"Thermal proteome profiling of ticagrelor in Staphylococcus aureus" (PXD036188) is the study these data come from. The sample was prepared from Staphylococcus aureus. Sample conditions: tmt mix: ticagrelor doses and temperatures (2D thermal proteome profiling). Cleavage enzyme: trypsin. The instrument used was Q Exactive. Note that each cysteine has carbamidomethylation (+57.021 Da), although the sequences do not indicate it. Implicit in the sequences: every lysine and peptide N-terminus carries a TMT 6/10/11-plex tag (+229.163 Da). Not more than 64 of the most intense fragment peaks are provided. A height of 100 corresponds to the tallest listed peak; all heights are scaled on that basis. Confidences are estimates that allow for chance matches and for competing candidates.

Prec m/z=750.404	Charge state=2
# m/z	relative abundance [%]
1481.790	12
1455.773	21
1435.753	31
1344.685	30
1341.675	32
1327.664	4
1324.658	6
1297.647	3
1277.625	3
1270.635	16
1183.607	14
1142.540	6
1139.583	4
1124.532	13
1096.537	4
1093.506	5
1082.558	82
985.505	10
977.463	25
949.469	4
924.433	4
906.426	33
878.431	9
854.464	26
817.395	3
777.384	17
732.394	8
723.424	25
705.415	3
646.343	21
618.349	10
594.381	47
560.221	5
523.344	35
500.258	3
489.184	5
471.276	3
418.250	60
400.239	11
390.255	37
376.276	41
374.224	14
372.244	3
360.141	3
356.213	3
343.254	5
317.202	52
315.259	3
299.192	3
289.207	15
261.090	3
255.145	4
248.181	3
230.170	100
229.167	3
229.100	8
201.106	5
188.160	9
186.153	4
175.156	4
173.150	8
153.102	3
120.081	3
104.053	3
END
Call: STPMMEAFK, 0.99
Modifications: only the fixed ones
Explained intensity: 73%
Bond coverage: 8 of 8
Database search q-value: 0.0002
Order not fixed by the main ion series: none
Fragment assignments:
mz,ion
376.276,y1 +K
523.344,y2 +F
594.381,y3 +A
723.424,y4 +E
854.464,y5 +M
985.505,y6 +M
1082.558,y7 +P
1183.607,y8 +T
317.202,b1 +S
418.250,b2 +T
646.343,b4 +PM
777.384,b5 +M
906.426,b6 +E
977.463,b7 +A
1124.532,b8 +F
705.415,y4-18
400.239,b2-18
289.207,a1
390.255,a2
618.349,a4
878.431,a6
949.469,a7
1096.537,a8
201.106,PM-28 internal
229.100,PM internal
261.090,ME internal
360.141,PMM internal
489.184,PMME internal
560.221,PMMEA internal
104.053,imm M
120.081,imm F
230.170,intact tag